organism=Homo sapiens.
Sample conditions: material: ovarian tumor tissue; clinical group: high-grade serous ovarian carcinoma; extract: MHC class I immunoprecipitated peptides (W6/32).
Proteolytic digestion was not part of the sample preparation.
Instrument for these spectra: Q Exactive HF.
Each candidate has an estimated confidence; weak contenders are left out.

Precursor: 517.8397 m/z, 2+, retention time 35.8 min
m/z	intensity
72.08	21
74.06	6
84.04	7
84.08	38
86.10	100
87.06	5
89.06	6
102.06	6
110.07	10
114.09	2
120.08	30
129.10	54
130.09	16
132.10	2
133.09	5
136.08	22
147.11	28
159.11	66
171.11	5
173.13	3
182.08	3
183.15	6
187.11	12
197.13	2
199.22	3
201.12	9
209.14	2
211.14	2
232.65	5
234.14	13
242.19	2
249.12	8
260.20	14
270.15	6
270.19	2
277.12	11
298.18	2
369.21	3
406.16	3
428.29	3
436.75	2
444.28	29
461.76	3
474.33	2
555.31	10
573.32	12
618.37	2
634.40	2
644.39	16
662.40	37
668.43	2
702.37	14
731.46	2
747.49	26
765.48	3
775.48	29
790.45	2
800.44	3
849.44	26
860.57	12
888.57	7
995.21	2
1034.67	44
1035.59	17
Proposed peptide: RLPPPTILK, very high, 99%
Modified residues: none | Elemental formula: C49H87N13O11 | Precursor mass error: +0.0 ppm | Intensity explained: 53% | Order not fixed by the main ion series: R1-L2
Fragment assignments:
72.08	21	unknown
74.06	6	imm T
84.04	7	unknown
84.08	38	imm K-NH3
86.10	100	imm L/I
87.06	5	unknown
89.06	6	unknown
102.06	6	unknown
110.07	10	unknown
114.09	2	unknown
120.08	30	unknown
129.10	54	y1-H2O
130.09	16	y1-NH3
132.10	2	unknown
133.09	5	unknown
136.08	22	unknown
147.11	28	y1
159.11	66	unknown
171.11	5	unknown
173.13	3	unknown
182.08	3	unknown
183.15	6	unknown
187.11	12	unknown
197.13	2	unknown
199.22	3	unknown
201.12	9	unknown
209.14	2	unknown
211.14	2	unknown
232.65	5	b4(2+)
234.14	13	unknown
242.19	2	y2-H2O
249.12	8	unknown
260.20	14	y2
270.15	6	unknown
270.19	2	b2
277.12	11	unknown
298.18	2	unknown
369.21	3	unknown
406.16	3	unknown
428.29	3	unknown
436.75	2	unknown
444.28	29	unknown
461.76	3	unknown
474.33	2	y4
555.31	10	unknown
573.32	12	unknown
618.37	2	unknown
634.40	2	a6
644.39	16	b6-H2O
662.40	37	b6
668.43	2	y6
702.37	14	unknown
731.46	2	unknown
747.49	26	a7
765.48	3	y7
775.48	29	b7
790.45	2	unknown
800.44	3	unknown
849.44	26	unknown
860.57	12	a8
888.57	7	b8
995.21	2	unknown
1034.67	44	precursor
1035.59	17	unknown